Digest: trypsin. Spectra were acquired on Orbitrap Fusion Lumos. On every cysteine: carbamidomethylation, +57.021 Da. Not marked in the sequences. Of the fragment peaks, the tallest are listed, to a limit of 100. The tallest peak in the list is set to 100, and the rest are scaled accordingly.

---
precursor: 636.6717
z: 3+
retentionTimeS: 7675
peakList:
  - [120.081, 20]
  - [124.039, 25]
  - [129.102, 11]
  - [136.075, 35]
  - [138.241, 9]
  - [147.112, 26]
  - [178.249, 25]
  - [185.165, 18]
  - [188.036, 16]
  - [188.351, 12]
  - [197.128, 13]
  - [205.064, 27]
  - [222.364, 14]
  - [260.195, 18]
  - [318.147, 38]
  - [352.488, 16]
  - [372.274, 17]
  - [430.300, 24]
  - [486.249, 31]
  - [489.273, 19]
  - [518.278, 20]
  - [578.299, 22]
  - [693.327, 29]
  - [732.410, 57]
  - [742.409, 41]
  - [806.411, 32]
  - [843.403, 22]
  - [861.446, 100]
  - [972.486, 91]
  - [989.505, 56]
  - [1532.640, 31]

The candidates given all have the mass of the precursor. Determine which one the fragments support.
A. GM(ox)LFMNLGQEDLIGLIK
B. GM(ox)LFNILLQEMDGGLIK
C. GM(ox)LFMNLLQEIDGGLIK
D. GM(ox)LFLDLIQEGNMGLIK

D, sequence GM(ox)LFLDLIQEGNMGLIK. b and y ions matched in the spectrum: 5 for A, 5 for B, 5 for C and 11 for D.

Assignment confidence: near certain, 99%
Peak assignments: 120.081: imm. F, 129.102: y1-H2O, 147.112: y1, 205.064: b2, 260.195: y2, 318.147: b3, 430.300: y4, 486.249: y9-H2O²⁺, 489.273: int LFLD, 578.299: b5, 693.327: b6, 732.410: y7, 742.409: b7-CH4SO, 806.411: b7, 861.446: y8, 972.486: y9-NH3, 989.505: y9